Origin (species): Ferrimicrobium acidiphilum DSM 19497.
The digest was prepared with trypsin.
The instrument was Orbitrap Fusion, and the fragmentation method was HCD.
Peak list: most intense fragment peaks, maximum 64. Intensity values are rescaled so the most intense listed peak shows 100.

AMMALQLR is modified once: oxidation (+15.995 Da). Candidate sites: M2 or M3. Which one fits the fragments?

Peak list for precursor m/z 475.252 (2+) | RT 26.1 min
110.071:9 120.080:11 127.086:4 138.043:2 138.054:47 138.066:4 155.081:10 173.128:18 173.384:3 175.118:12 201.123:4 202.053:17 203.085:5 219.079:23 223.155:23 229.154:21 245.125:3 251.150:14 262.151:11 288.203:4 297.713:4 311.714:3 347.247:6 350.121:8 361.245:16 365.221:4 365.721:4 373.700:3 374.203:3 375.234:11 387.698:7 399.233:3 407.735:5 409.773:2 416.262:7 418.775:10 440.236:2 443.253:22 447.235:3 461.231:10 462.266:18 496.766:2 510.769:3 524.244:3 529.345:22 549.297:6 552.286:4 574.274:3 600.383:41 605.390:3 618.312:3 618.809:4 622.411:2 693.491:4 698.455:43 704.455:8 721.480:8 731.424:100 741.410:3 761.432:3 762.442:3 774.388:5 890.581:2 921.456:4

The modification lies on M2, hence AM[Oxidation]MALQLR. On the basis of b2 at 219.079 and y6 at 731.424, the site that fits is M2, not M3.

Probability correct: 0.99
Assignments:
731.42  y6
600.38  y5
219.08  b2
443.25  p-CH4SO++
529.35  y4
175.12  y1
155.08  b2-CH4SO
350.12  b3
416.26  y3
288.20  y2
399.23  y3-NH3
Probably mixed in: SLGHELHFVTNNSSLSR/4 at m/z 475.24, with b2 201.12, y2 262.15, y3 375.23, y4 462.27, b5 524.24, y5 549.30, b7 774.39, b8 921.46